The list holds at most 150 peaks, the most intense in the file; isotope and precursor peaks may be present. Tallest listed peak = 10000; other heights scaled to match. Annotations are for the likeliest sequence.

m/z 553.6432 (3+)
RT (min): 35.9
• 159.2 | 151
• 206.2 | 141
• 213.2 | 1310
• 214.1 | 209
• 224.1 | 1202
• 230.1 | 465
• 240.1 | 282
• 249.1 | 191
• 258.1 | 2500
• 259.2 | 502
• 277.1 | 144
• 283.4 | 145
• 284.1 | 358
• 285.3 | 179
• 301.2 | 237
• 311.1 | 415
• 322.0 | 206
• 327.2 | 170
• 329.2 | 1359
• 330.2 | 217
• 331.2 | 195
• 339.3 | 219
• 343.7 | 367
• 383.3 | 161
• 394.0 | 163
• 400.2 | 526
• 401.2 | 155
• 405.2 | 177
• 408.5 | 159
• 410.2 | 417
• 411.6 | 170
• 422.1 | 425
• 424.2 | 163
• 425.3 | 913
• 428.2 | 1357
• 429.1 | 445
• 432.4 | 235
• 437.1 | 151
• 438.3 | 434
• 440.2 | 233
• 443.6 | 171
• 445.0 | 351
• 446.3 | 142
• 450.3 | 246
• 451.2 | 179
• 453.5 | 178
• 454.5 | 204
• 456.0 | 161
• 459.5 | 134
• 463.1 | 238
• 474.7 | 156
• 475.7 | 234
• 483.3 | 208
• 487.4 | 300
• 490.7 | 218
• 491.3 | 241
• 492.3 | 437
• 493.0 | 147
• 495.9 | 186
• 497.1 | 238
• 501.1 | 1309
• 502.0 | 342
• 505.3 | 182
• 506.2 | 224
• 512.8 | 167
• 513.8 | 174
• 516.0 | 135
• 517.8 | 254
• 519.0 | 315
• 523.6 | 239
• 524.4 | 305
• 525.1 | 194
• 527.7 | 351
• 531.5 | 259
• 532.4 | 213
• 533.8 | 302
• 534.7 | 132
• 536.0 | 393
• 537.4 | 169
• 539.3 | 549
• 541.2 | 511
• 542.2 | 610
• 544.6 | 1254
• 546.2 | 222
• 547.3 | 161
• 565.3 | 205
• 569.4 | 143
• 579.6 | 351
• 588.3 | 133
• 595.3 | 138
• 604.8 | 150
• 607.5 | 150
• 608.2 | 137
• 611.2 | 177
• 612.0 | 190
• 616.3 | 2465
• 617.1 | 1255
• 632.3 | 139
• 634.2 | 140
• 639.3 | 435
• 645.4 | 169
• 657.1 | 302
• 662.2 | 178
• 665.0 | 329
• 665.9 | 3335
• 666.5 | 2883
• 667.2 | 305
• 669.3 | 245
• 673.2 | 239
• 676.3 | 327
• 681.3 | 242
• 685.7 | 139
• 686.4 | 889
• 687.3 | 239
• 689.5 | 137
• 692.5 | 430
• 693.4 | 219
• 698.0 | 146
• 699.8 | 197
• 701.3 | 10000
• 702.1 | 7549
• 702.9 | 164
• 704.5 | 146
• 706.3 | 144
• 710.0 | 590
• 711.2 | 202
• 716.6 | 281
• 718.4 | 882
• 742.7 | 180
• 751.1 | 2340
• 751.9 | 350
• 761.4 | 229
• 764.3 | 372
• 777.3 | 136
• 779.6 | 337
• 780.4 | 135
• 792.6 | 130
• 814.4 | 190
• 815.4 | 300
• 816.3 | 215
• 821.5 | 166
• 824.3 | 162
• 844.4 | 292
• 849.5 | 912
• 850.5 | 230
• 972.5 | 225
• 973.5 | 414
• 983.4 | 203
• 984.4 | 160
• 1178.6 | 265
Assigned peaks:
224.1 y2
230.1 a3
240.1 b3-H2O
258.1 b3
311.1 b4-H2O
329.2 b4
410.2 b5-H2O
428.2 b5
429.1 b5 iso1
438.3 y4
492.3 y9(2+)
501.1 y14(3+)
539.3 y5
542.2 b6
616.3 y11(2+)
665.9 y12(2+)
669.3 y6-NH3
676.3 b7
686.4 y6
687.3 y6 iso1
701.3 y13(2+)
718.4 b14(2+)
751.1 y14(2+)
815.4 y7
973.5 b10
983.4 y9
984.4 y9 iso1
Plausible peptides:
1. TGVAVNK[+6.0201]PAEFTVDAK[+6.0201] (0.99)
Modified residues: a heavy SILAC label on K7 and a heavy SILAC label on K16; Molecular formula: C61[13C]12H119N19O24; Calculated monoisotopic mass: 1657.9078 Da; Precursor error: -0.0 ppm; Intensity explained: 44%; Bonds covered: 11 of 15; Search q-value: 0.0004

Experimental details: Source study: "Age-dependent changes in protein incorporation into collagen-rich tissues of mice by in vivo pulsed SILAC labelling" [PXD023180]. Species of origin: Mus musculus. Conditions of this sample: treatment: pulsed SILAC heavy lysine diet. The digestion used trypsin. For these spectra the fragmentation method was CID. Fragment tolerance: 0.5 m/z.